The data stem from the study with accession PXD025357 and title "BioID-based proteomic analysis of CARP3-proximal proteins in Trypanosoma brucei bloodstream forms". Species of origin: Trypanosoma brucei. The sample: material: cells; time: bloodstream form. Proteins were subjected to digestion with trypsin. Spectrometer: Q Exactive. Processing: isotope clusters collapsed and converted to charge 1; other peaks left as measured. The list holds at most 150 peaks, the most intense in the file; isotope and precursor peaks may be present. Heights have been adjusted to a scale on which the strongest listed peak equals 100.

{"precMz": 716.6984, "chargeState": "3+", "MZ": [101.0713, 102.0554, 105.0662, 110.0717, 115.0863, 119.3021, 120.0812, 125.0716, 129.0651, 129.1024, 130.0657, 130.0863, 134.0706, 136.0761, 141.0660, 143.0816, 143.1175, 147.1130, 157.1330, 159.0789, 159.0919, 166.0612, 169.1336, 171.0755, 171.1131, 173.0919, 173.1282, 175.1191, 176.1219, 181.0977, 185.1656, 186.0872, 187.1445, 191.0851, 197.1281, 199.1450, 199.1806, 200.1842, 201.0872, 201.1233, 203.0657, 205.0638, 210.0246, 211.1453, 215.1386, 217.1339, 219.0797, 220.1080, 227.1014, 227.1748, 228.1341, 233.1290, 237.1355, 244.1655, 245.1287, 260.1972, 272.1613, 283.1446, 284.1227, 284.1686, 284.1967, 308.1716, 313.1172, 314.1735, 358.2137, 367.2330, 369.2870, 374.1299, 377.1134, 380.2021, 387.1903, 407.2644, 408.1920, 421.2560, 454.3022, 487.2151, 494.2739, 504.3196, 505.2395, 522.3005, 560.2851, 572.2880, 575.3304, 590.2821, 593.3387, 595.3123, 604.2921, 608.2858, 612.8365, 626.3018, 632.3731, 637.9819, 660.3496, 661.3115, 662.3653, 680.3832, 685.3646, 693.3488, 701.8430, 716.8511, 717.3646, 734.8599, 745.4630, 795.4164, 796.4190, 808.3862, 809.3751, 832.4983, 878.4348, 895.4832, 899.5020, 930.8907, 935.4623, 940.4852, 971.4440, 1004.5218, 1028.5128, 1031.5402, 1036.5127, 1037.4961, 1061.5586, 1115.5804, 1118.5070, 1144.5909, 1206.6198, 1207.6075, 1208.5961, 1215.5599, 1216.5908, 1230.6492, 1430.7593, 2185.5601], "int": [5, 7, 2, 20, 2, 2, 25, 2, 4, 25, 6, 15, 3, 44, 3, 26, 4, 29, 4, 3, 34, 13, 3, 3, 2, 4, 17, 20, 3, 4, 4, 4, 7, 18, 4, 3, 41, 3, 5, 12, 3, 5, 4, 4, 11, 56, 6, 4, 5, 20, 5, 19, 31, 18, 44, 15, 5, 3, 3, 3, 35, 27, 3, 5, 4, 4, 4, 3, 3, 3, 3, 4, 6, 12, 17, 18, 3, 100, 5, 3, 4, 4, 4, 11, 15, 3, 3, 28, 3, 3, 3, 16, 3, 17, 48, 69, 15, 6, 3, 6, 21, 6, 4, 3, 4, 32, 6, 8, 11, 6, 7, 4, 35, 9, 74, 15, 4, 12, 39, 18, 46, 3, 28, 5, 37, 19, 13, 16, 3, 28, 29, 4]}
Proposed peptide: VHAITASPYM[Oxidation]GGDSLQPFLK - 0.99
Error: +0.6 ppm
Species: Trypanosoma brucei
Observed mass: 2147.073 Da
Labelled peaks:
mz,ion
504.3196,y4
680.3832,b7
662.3653,b7-H2O
1061.5586,y10
136.0761,immonium Y
237.1355,b2
147.1130,y1
308.1716,b3
129.1024,y1-H2O
120.0812,immonium F
110.0717,immonium H
260.1972,y2
1004.5218,y9
593.3387,b6
130.0863,y1-NH3
1208.5961,y11
421.2560,b4
940.4852,b9
832.4983,y7
734.8599,y13(2+)
101.0713,immonium Q
575.3304,b6-H2O
358.2137,int PFL
407.2644,y3
745.4630,y6
632.3731,y5
522.3005,b5
377.1134,int M[Oxidation]GGD